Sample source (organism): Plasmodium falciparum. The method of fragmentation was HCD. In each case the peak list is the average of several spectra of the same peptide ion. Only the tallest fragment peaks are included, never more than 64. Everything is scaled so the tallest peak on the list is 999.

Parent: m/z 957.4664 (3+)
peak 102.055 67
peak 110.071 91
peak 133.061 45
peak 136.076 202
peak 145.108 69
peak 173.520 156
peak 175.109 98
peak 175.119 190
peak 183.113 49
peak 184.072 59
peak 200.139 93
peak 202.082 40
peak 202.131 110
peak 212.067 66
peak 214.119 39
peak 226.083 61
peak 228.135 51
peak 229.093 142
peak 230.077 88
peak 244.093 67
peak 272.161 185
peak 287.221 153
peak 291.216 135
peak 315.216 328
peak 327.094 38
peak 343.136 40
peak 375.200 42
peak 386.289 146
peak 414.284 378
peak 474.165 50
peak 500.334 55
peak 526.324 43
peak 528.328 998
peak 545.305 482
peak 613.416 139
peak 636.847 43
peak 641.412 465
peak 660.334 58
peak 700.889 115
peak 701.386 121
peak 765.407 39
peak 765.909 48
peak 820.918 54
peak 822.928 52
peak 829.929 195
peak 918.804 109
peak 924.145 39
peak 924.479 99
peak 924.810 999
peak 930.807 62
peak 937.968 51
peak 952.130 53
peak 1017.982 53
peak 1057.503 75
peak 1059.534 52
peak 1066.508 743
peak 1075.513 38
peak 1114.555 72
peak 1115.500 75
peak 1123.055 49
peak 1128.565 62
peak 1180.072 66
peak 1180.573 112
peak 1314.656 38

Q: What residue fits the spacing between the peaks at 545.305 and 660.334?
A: Observed difference: 115.029. Matching residue: aspartate (D). Residue mass: 115.027.

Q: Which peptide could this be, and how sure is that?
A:
  [iTRAQ4plex]-GLVNIPC[Carbamidomethyl]TDEEK[iTRAQ4plex]S[Phospho]TQGLDGLAER (90%)
  [iTRAQ4plex]-GLVNIPC[Carbamidomethyl]TDEEK[iTRAQ4plex]ST[Phospho]QGLDGLAER (10%)
Positional isomers that this scan does not fully resolve.

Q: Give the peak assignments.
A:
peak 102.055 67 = imm(E)
peak 110.071 91 = n/a
peak 133.061 45 = n/a
peak 136.076 202 = n/a
peak 145.108 69 = cleaved tag
peak 173.520 156 = n/a
peak 175.109 98 = n/a
peak 175.119 190 = y1
peak 183.113 49 = n/a
peak 184.072 59 = n/a
peak 200.139 93 = internal-NI-CO
peak 202.082 40 = n/a
peak 202.131 110 = b1
peak 212.067 66 = n/a
peak 214.119 39 = internal-VN
peak 226.083 61 = n/a
peak 228.135 51 = internal-NI
peak 229.093 142 = n/a
peak 230.077 88 = n/a
peak 244.093 67 = n/a
peak 272.161 185 = n/a
peak 287.221 153 = a2
peak 291.216 135 = n/a
peak 315.216 328 = b2
peak 327.094 38 = n/a
peak 343.136 40 = n/a
peak 375.200 42 = y3
peak 386.289 146 = a3
peak 414.284 378 = b3
peak 474.165 50 = internal-PC[Carbamidomethyl]TD
peak 500.334 55 = a4
peak 526.324 43 = n/a
peak 528.328 998 = b4
peak 545.305 482 = y5
peak 613.416 139 = a5
peak 636.847 43 = n/a
peak 641.412 465 = b5
peak 660.334 58 = y6
peak 700.889 115 = y12-H3PO4^2
peak 701.386 121 = y12-H3PO4^2 M+1
peak 765.407 39 = y13-H3PO4^2
peak 765.909 48 = y13-H3PO4^2 M+1
peak 820.918 54 = n/a
peak 822.928 52 = b12^2
peak 829.929 195 = y14-H3PO4^2
peak 918.804 109 = n/a
peak 924.145 39 = n/a
peak 924.479 99 = n/a
peak 924.810 999 = precursor-H3PO4^3
peak 930.807 62 = n/a
peak 937.968 51 = y16-H3PO4^2
peak 952.130 53 = n/a
peak 1017.982 53 = y17-H3PO4^2
peak 1057.503 75 = n/a
peak 1059.534 52 = n/a
peak 1066.508 743 = y18-H3PO4^2
peak 1075.513 38 = n/a
peak 1114.555 72 = n/a
peak 1115.500 75 = y18^2
peak 1123.055 49 = y19-H3PO4^2
peak 1128.565 62 = y11-H3PO4
peak 1180.072 66 = y20-H3PO4^2
peak 1180.573 112 = y20-H3PO4^2 M+1
peak 1314.656 38 = n/a

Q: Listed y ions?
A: y1, y3, y5, y6 and y18.

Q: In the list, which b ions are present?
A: b1, b2, b3, b4, b5 and b12.

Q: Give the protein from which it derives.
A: Fructose-bisphosphate aldolase (FBPA, Q7KQL9), residues 117 to 139.

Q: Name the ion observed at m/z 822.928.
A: Assignment for m/z 822.928: b12^2, i.e. the first 12 residues (GLVNIPCTDEEK), charge 2+.